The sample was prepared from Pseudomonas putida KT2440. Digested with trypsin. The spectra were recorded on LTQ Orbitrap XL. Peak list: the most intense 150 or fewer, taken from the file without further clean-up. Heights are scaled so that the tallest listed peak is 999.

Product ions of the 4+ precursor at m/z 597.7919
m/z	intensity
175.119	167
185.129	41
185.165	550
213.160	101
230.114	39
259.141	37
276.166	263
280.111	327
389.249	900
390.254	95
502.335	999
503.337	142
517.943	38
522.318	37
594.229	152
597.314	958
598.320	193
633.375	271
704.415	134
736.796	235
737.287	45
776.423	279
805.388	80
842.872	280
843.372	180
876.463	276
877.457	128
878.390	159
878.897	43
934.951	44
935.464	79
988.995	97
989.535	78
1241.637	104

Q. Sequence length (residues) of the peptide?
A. Number of residues: 20.

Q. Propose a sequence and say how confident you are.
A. VLC[Carbamidomethyl]FDEFHVHDIGDAMLLTR (high, 95%)

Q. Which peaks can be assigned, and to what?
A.
m/z 175.12: y1
m/z 185.17: a2
m/z 213.16: b2
m/z 259.14: y2-NH3
m/z 276.17: y2
m/z 389.25: y3
m/z 390.25: y3 isotope
m/z 502.34: y4
m/z 503.34: y4 isotope
m/z 633.38: y5
m/z 704.42: y6
m/z 842.87: b14++
m/z 843.37: b14++ isotope
m/z 876.46: y8
m/z 878.39: b15++
m/z 878.90: b15++ isotope
m/z 934.95: y16++
m/z 989.54: y9
m/z 1241.64: y11

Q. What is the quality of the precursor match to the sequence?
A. That is an error of -0.7 ppm, since the calculated m/z is 597.7923.

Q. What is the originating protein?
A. Cell division protein ZapE (PP_2352, Q88KD8), residues 151 to 170.

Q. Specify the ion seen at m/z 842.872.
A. m/z 842.872, ion b14++, the first 14 residues (VLCFDEFHVHDIGD), charge 2+.

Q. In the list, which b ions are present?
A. b2, b14 and b15.